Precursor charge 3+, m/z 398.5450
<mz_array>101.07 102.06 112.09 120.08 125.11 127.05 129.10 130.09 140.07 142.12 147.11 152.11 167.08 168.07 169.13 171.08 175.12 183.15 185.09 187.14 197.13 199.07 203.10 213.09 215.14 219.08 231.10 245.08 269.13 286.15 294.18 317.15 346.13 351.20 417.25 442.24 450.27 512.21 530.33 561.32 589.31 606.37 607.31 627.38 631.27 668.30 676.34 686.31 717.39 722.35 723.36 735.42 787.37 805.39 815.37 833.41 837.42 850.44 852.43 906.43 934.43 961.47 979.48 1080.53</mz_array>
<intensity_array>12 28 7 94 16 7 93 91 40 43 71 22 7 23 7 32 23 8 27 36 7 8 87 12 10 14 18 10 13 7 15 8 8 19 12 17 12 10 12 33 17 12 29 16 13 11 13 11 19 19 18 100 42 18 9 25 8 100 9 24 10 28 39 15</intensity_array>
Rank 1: LTEDERVGFK
Match confidence: high, 99%
PTMs: none
Theoretical neutral mass: 1192.6088 Da
Mass error: +3.7 ppm
Source protein: Chaperonin GroEL (groL, A0A0B7GQ81)
Stretches of unproven order: none
Annotated peaks: immonium E = 102.06 | immonium R-NH3 = 112.09 | immonium F = 120.08 | y1-H2O = 129.10 | y1-NH3 = 130.09 | y1 = 147.11 | a2 = 187.14 | b2-H2O = 197.13 | TE-CO internal = 203.10 | TE-H2O internal = 213.09 | b2 = 215.14 | TE internal = 231.10 | ED internal = 245.08 | ER internal = 286.15 | y2 = 294.18 | TED internal = 346.13 | y3 = 351.20 | ERVG internal = 442.24 | y4 = 450.27 | y5 = 606.37 | y6 = 735.42 | y7 = 850.44 | y8-H2O = 961.47 | y8 = 979.48 | y9 = 1080.53

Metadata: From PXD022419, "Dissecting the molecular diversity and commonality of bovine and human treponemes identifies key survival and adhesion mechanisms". Conditions of this sample: material: cell pellet. Cleavage enzyme: trypsin. Instrument for these spectra: Q Exactive.